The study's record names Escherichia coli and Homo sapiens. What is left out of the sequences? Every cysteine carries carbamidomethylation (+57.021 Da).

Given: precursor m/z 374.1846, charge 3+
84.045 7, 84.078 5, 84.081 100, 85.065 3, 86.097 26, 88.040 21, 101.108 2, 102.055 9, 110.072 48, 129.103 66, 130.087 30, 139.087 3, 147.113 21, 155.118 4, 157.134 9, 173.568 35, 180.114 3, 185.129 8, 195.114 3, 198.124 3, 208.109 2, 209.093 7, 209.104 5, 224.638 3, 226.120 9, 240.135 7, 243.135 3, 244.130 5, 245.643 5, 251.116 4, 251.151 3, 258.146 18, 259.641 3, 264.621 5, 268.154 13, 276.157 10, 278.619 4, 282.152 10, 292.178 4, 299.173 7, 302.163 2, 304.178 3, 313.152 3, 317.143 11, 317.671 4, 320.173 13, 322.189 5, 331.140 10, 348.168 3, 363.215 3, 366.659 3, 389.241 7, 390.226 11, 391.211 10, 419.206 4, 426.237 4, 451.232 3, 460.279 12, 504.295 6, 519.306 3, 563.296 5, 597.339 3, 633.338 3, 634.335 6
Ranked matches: {"DKS[+79.9663]LHALEK": "99%"}
Formula: C45H78N13O18P | Monoisotopic mass: 1119.5325 Da | Bond coverage: 6 of 8 | Neutral mass: 1119.532 Da | Stretches of unproven order: D1-K2, S3-L4
Ion assignments:
84.045 7 <imm(E-18)>, 84.078 5 <?>, 84.081 100 <imm(K-17)>, 85.065 3 <?>, 86.097 26 <imm(L/I)>, 88.040 21 <a1>, 101.108 2 <imm(K)>, 102.055 9 <imm(E)>, 110.072 48 <imm(H)>, 129.103 66 <y1-18>, 130.087 30 <y1-17>, 139.087 3 <?>, 147.113 21 <y1>, 155.118 4 <?>, 157.134 9 <int(AL-28)>, 173.568 35 <?>, 180.114 3 <?>, 185.129 8 <int(AL)>, 195.114 3 <?>, 198.124 3 <?>, 208.109 2 <?>, 209.093 7 <?>, 209.104 5 <int(HA)>, 224.638 3 <?>, 226.120 9 <b2-18>, 240.135 7 <?>, 243.135 3 <int(LE)>, 244.130 5 <b2>, 245.643 5 <?>, 251.116 4 <?>, 251.151 3 <int(LH)>, 258.146 18 <y2-18>, 259.641 3 <?>, 264.621 5 <?>, 268.154 13 <?>, 276.157 10 <y2>, 278.619 4 <?>, 282.152 10 <b5-98^2>, 292.178 4 <?>, 299.173 7 <y5^2>, 302.163 2 <?>, 304.178 3 <?>, 313.152 3 <b3-98>, 317.143 11 <?>, 317.671 4 <b6-98^2>, 320.173 13 <?>, 322.189 5 <int(LHA)>, 331.140 10 <b5^2>, 348.168 3 <?>, 363.215 3 <?>, 366.659 3 <b6^2>, 389.241 7 <y3>, 390.226 11 <y7-98^2>, 391.211 10 <?>, 419.206 4 <?>, 426.237 4 <b4-98>, 451.232 3 <int(HALE)>, 460.279 12 <y4>, 504.295 6 <?>, 519.306 3 <?>, 563.296 5 <b5-98>, 597.339 3 <y5>, 633.338 3 <?>, 634.335 6 <b6-98>